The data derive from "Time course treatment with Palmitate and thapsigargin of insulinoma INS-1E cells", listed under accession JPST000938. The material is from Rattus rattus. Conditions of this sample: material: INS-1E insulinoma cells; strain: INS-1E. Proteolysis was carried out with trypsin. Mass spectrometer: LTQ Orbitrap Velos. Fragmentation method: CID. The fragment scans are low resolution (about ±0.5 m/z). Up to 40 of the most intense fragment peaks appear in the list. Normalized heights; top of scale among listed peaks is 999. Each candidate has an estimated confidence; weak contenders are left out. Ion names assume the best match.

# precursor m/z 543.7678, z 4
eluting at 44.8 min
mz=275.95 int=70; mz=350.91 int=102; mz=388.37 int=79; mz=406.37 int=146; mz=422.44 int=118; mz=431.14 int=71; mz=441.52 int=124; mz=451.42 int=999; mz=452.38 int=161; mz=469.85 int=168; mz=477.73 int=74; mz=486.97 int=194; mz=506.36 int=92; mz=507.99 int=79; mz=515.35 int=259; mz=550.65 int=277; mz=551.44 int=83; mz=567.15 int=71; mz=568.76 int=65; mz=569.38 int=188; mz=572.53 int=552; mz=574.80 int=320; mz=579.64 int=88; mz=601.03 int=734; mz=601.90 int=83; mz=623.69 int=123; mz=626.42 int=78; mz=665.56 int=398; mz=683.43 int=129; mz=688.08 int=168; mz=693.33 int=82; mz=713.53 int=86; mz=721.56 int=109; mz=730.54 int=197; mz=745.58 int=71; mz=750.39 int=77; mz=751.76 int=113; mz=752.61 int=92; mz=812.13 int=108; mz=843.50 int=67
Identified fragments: y1 = 451.42, y2++ = 275.95, y3 = 713.53, y7++ = 572.53, y8++ = 601.03, y9++ = 665.56, y10++ = 745.58, b1 = 406.37, b2 = 569.38, b3 = 626.42, b4 = 683.43, b5 = 843.50, b6++ = 486.97, b7++ = 515.35, b11++ = 730.54, b12++ = 812.13, b7-H2O++ = 506.36, b11-H2O++ = 721.56, y1 isotope = 452.38
Peptide call: (+304.21)-TYGGC(+57.02)EGPDAM(+15.99)YVK(+304.21)
Probability: 99%
Mods: an iTRAQ 8-plex tag on the N-terminus, carbamidomethylation on C5, oxidation on M11 and an iTRAQ 8-plex tag on K14; Error: -3.1 ppm; Intensity explained: 65%; Cleavages seen: 10 of 13; Order not fixed by the main ion series: P8-M11